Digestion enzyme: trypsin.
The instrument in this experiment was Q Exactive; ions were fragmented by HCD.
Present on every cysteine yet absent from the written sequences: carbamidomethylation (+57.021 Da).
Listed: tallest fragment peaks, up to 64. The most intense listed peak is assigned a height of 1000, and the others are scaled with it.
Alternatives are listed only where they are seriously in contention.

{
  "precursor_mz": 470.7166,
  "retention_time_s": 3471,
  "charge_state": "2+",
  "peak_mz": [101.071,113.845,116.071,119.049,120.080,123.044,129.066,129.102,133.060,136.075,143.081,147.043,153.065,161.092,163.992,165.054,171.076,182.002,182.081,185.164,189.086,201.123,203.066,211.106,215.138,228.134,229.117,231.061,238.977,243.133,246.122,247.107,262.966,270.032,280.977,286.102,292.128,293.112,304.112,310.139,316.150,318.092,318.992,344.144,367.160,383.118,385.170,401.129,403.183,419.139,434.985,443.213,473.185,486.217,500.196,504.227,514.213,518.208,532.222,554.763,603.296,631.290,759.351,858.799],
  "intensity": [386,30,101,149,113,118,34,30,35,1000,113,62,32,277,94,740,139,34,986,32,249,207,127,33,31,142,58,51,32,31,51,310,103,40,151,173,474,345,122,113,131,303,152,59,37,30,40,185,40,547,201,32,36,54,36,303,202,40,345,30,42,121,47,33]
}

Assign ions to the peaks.
imm(Q)	101.071
imm(Y)	136.075
a2	161.092
b2-H2O	171.076
y1	182.081
b2	189.086
internal DI-CO	201.123
internal SD	203.066
internal VQ	228.134
internal DI	229.117
internal DD	231.061
b3-H2O	286.102
y2-H2O	292.128
y2-NH3	293.112
b3	304.112
y2	310.139
internal SDD	318.092
internal DDI	344.144
b4-H2O	401.129
b4	419.139
internal DDIV	443.213
a5	504.227
b5-H2O	514.213
b5	532.222
a6	603.296
b6	631.290
b7	759.351

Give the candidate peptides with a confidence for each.
TSDDIVQY
Assignment confidence: secure, 99%

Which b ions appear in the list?
b2, b3, b4, b5, b6 and b7.

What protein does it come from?
Protein disulfide-isomerase A6 homolog (bma-pdi-6, A0A0H5S7C9), residues 250 to 257.

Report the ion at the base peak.
The signal at m/z 136.075 is annotated imm(Y): the immonium ion of tyrosine.

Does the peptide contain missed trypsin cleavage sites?
It has none.